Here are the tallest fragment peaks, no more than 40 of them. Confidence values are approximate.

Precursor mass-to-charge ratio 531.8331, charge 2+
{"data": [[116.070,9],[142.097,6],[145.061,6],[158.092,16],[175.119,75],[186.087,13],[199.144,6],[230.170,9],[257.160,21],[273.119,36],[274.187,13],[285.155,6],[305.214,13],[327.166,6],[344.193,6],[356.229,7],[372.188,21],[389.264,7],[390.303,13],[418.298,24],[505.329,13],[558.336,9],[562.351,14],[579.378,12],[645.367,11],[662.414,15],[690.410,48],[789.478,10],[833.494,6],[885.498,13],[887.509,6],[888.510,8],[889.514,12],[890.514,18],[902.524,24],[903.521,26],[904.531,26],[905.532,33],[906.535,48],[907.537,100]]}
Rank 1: [+304.2071]-ISGQVVR
Reliability: 99%
Not ruled out: -
PTMs: a TMTpro tag on the N-terminus; Monoisotopic mass: 1061.6518 Da; Share of listed intensity explained: 48%; Cleavages seen: 6 of 6; Source protein: DNA replication licensing factor MCM6 (Mcm6, P97311); Precursor neutral mass: 1061.652 Da
Matched peaks:
158.09 y1-NH3
175.12 y1
257.16 y2-NH3
273.12 int(SGQ)
274.19 y2
285.16 int(GQV)
305.21 cleaved tag
356.23 y3-NH3
372.19 int(SGQV)
390.30 a1
418.30 b1
505.33 b2
558.34 y5
562.35 b3
645.37 y6
662.41 a4
690.41 b4
789.48 b5

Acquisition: Source species: Mus musculus. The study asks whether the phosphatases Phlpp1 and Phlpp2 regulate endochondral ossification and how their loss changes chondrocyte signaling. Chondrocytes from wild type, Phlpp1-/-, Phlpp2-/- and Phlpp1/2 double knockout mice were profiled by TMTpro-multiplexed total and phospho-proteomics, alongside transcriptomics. Experimental condition: material: chondrocytes; extract: total protein (unenriched); fraction: 05. The protease used was trypsin. Which instrument? Orbitrap Fusion Lumos.